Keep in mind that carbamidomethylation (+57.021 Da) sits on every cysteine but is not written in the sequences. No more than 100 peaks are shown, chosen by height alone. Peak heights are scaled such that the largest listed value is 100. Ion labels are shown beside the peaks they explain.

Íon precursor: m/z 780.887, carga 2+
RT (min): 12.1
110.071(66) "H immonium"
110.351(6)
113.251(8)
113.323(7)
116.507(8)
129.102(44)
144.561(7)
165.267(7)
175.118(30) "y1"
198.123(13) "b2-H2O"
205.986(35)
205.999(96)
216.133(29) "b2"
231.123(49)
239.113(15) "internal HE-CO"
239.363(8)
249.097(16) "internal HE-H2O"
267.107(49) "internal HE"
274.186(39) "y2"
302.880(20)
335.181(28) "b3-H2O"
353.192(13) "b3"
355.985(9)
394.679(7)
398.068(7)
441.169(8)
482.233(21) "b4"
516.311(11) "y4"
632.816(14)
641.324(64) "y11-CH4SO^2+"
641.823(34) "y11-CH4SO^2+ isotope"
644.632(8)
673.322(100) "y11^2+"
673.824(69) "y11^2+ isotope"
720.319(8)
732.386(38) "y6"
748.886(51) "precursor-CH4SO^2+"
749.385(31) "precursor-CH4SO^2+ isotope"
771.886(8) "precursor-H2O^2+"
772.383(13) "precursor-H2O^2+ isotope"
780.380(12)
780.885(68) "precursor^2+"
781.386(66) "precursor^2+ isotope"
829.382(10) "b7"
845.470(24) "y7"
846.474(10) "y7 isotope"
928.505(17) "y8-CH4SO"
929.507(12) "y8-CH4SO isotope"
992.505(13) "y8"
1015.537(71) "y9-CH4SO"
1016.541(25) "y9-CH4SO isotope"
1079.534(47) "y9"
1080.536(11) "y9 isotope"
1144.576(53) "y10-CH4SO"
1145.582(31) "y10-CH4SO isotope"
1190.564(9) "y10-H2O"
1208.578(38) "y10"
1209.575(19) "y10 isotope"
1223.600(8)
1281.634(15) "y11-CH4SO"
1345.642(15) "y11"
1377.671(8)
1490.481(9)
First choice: SKHESM(+15.99)ISELEVR, high
Monoisotopic mass: 1559.7614 Da
Backbone bonds with an ion: 9 of 12
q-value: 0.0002
Taxon: Mus musculus
Measured neutral mass: 1559.759 Da

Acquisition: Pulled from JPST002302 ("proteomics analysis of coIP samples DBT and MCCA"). The sample is from Mus musculus. The sample: genotype: wild type; treatment: anti-DBT antibody pull-down. Digestion: trypsin. How were the spectra acquired? On Q Exactive, using HCD.